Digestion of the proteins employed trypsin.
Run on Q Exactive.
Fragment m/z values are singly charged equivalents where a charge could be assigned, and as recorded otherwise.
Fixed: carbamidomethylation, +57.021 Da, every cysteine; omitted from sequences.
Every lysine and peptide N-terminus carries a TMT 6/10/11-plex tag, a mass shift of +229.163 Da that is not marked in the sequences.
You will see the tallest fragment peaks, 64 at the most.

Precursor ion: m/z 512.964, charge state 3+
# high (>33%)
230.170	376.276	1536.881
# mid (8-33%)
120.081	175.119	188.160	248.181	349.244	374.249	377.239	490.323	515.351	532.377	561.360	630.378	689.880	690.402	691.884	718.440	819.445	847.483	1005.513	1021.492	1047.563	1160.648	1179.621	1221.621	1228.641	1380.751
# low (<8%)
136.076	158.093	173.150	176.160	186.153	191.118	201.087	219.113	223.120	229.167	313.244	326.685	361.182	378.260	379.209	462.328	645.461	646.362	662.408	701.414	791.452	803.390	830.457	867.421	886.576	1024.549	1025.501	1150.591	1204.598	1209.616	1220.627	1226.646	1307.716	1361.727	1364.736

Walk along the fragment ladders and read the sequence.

Precursor: m/z 512.964; charge: 3+; neutral mass: 1535.870 Da.

y ladder from the C-terminus, baseline water + proton = 19.018:
y1 376.276: +357.258 = K(+229.16)
y2 532.377: +156.101 = R
y? 718.440: +186.063 = a gap that could be W, or A + D, or E + G
y? 847.483: +129.043 = E
y? 1047.563: +200.080 = a gap that could be A + E
y? 1160.648: +113.085 = L/I
Whole peptide (MH+) minus the last y ion: 376.23 = F with the terminal +229.16

b series read N-terminus first; origin at a proton (1.007):
b1 377.239: +376.232 = F with the terminal +229.16
b2 490.323: +113.084 = L/I
b3 561.360: +71.037 = A
b4 690.402: +129.042 = E
b5 819.445: +129.043 = E
b? 1005.513: +186.068 = a gap that could be W, or A + D, or E + G
Whole peptide (MH+, less water) minus the last b ion: 513.35 = a gap that could be K(+229.16) + R

Together the steps give FLAEE(186.068 Da)RK, with each open stretch written as its mass. L is written for L/I.

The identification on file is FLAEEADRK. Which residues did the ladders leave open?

- AD: calculated 186.064, observed 186.068
Total: 1535.871 Da calculated, 1535.870 Da from the precursor.

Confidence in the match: very strong
Interpreted peaks:
immonium F 120.081
intact tag 230.170
a1 349.244
y1 376.276
b1 377.239
a2 462.328
b2 490.323
y2-NH3 515.351
y2 532.377
b3 561.360
y3-NH3 630.378
a4 662.408
b4 690.402
y4-NH3 701.414
y4 718.440
a5 791.452
b5 819.445
y5-NH3 830.457
y5 847.483
b7 1005.513
y7 1047.563
y8 1160.648
p 1536.881